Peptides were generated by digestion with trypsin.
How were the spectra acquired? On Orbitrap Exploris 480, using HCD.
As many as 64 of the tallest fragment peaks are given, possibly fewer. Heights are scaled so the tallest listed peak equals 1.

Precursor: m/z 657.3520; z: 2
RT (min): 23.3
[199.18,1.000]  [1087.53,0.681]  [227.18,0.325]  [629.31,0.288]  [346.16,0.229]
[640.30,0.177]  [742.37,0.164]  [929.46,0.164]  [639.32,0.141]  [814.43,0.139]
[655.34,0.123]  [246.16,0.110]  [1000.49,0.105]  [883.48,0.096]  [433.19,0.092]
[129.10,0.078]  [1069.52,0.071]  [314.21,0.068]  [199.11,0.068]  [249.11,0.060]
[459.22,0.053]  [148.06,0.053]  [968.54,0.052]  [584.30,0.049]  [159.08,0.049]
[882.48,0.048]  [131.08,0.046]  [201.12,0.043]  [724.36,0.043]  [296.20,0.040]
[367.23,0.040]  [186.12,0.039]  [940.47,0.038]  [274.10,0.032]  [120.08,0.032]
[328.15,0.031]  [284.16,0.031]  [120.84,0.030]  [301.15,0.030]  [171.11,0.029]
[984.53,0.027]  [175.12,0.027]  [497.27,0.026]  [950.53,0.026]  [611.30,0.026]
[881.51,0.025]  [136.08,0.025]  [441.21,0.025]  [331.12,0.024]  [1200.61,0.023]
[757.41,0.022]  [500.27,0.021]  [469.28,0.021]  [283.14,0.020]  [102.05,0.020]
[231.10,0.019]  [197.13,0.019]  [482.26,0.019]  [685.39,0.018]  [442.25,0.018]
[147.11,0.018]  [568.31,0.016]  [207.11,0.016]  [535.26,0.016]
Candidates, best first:
1) LISADGKPVSPTE [near certain]
Modifications: none
Chemical formula: C57H96N14O21
Mass error: +1.5 ppm
Explained intensity: 74%
Cleavages seen: 11 of 12
Stretches of unproven order: P8-V9
Peak assignments: 102.05 = E immonium, 131.08 = internal-SA-CO, 148.06 = y1+, 159.08 = internal-SA, 171.11 = internal-PT-CO, 186.12 = internal-GK, 197.13 = internal-PV, 199.11 = internal-PT, 199.18 = a2+, 201.12 = internal-IS, 227.18 = b2+, 231.10 = y2-H2O+, 249.11 = y2+, 274.10 = internal-SAD, 284.16 = internal-PVS, 296.20 = b3-H2O+, 301.15 = internal-DGK, 314.21 = b3+, 328.15 = y3-H2O+, 331.12 = internal-SADG, 346.16 = y3+, 367.23 = b4-H2O+, 433.19 = y4+, 482.26 = b5-H2O+, 500.27 = b5+, 535.26 = y11-H2O++, 611.30 = y6-H2O+, 629.31 = y6+, 685.39 = b7+, 757.41 = y7+, 814.43 = y8+, 881.51 = b9+, 929.46 = y9+, 950.53 = b10-H2O+, 968.54 = b10+, 1000.49 = y10+, 1069.52 = y11-H2O+, 1087.53 = y11+, 1200.61 = y12+